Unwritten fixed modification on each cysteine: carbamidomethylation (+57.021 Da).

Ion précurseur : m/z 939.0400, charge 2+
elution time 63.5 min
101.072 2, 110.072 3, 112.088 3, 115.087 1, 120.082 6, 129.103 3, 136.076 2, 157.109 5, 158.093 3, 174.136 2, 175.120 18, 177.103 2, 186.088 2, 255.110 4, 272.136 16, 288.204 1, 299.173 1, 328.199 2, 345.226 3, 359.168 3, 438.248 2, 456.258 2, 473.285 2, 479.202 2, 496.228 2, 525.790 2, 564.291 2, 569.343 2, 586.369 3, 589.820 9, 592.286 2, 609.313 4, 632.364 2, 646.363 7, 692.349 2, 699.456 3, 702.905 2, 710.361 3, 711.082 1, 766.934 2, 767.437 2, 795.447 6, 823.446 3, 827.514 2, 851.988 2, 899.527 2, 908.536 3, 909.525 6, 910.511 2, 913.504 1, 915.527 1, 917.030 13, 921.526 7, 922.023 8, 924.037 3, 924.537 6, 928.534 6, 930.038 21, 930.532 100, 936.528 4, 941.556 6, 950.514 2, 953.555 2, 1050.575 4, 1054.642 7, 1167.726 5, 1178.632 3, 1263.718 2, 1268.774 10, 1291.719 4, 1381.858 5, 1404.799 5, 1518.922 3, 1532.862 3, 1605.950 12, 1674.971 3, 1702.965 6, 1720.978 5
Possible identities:
1. RDSHLTLLNQLLQGLR 90%
Mods: none
Calculated mass: 1876.0643 Da
Precursor error: +0.6 ppm
Bonds covered: 15 of 15
Organism: Homo sapiens
Residues whose order the peaks leave open: none
Labelled peaks:
| m/z | ion |
|---|---|
| 930.532 | precursor-NH3++ |
| 930.038 | precursor-H2O++ |
| 175.120 | y1 |
| 272.136 | b2 |
| 1605.950 | y14 |
| 1268.774 | y11 |
| 589.820 | b10++ |
| 646.363 | b11++ |
| 1054.642 | y9 |
| 795.447 | b14++ |
| 1702.965 | b15 |
| 924.537 | y8-NH3 |
| 941.556 | y8 |
| 1381.858 | y12 |
| 1404.799 | b12 |
| 1720.978 | y15 |
| 157.109 | y1-H2O |
| 1167.726 | y10 |
| 609.313 | b5 |
| 936.528 | b8 |
| 1291.719 | b11 |
| 1050.575 | b9 |
| 255.110 | b2-NH3 |
| 112.088 | immonium R-NH3 |
| 710.361 | b6 |
| 823.446 | b7 |
| 359.168 | b3 |
| 1518.922 | y13 |
| 586.369 | y5 |
| 1674.971 | a15 |
| 699.456 | y6 |
| 1178.632 | b10 |
| 345.226 | y3 |
| 158.093 | y1-NH3 |
| 908.536 | a8 |
| 110.072 | immonium H |
| 1532.862 | b13 |
| 767.437 | b13++ 13C |
| 328.199 | y3-NH3 |
| 569.343 | y5-NH3 |
| 456.258 | y4-NH3 |
| 479.202 | b4-NH3 |
| 496.228 | b4 |
| 766.934 | b13++ |
| 473.285 | y4 |
| 827.514 | y7 |
| 101.072 | immonium Q |
| 702.905 | b12++ |
| 525.790 | b9++ |
| 592.286 | b5-NH3 |
| 1263.718 | a11 |
| 186.088 | int. QG |
| 851.988 | b15++ |
| 692.349 | b6-H2O |
| 299.173 | int. LQG |
| 288.204 | y2 |

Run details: The sample comes from Homo sapiens. Sample details: strain: HEK293; material: cells; fraction: 13. Digest: trypsin. These are HCD spectra.